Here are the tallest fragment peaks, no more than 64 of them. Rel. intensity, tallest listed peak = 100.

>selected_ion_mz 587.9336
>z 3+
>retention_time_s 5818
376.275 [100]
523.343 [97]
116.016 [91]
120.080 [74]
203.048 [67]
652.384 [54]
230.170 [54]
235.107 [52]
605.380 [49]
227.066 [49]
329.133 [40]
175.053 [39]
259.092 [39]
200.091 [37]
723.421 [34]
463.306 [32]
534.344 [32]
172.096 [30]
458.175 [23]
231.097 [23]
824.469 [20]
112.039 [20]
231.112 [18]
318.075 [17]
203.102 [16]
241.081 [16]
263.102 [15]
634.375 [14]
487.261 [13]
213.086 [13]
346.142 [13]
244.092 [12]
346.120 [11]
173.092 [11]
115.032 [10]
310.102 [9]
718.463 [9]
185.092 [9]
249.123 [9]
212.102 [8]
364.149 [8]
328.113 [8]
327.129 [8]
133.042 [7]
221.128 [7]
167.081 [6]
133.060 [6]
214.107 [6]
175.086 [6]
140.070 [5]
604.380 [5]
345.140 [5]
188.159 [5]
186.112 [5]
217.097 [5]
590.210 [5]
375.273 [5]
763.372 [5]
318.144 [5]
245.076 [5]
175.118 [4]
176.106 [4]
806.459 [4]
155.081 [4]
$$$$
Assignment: (+42.01)-C(+57.02)DFTEDQTAEFK(+229.16)
Probability correct: 99%
Calculated monoisotopic mass: 1760.7766 Da | Mass error: +1.3 ppm | Explained intensity: 43% | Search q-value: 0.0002 | Protein: Myosin light polypeptide 6 (MYL6, P60660) | Location: 2-13 | Stretches of unproven order: F3-Q7
Interpreted peaks: imm. F = 120.08, imm. C(cam) = 133.04, a1 = 175.05, b1 = 203.05, tag ion = 230.17, b2 = 318.08, internal DQT-H2O = 327.13, internal DQT = 345.14, internal DFT = 364.15, y1 = 376.28, y2 = 523.34, y3-H2O = 634.38, y3 = 652.38, y4 = 723.42, y5-H2O = 806.46, y5 = 824.47

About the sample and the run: Sampled organism(s): Homo sapiens. Recorded for this sample: strain: KKU-213; material: biliary tract cancer cells; extract: whole proteome. The protein sample was treated with trypsin for digestion. Which instrument? Q Exactive.